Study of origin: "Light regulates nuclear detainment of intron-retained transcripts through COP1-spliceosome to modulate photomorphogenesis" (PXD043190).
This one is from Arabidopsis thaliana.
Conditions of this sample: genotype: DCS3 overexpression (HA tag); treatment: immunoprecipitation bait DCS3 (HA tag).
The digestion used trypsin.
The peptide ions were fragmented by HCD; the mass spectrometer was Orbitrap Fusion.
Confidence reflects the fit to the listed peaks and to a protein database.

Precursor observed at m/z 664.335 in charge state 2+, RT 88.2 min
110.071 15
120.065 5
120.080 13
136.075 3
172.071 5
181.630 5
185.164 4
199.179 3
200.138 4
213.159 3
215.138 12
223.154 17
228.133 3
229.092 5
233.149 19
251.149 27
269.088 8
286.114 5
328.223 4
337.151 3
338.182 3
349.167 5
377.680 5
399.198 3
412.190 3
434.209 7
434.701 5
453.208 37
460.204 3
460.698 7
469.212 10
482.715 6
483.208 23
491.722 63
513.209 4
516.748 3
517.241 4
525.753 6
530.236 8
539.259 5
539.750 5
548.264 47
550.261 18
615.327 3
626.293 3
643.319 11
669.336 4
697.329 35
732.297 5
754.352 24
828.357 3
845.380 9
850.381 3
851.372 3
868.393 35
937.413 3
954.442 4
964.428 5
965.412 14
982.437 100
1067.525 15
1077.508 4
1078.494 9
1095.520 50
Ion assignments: y1 = 120.065; y2 = 233.149; b2 = 251.149; b3 = 338.182; b4 = 453.208; b5 = 550.261; b6 = 697.329; b6^2+ = 349.167; b7 = 754.352; b7^2+ = 377.680; b8 = 868.393; b8^2+ = 434.701; b9 = 982.437; b9^2+ = 491.722; b10 = 1095.520; b10^2+ = 548.264; y2-H2O = 215.138; y3-H2O = 328.223; b8-H2O = 850.381; b8-NH3 = 851.372; b9-H2O = 964.428; b9-NH3 = 965.412; b9-H2O^2+ = 482.715; b9-NH3^2+ = 483.208; b10-NH3 = 1078.494; b10-H2O^2+ = 539.259; b10-NH3^2+ = 539.750; a2 = 223.154; a6 = 669.336; a9 = 954.442; a10 = 1067.525; internal-GN = 172.071; internal-NL-CO = 200.138; internal-NL = 228.133; internal-NN = 229.092; internal-GNN = 286.114; internal-GNNL = 399.198; internal-PFGNN = 530.236; internal-PFGNNL = 643.319; immonium H = 110.071; immonium F = 120.080
ID: HLSDPFGNNLLT 0.99
Chemical formula: C59H90N16O19 | Theoretical neutral mass: 1326.6568 Da | Bond coverage: 10 of 11 | Neutral mass: 1326.655 Da | Order not shown by the fragments: H1-L2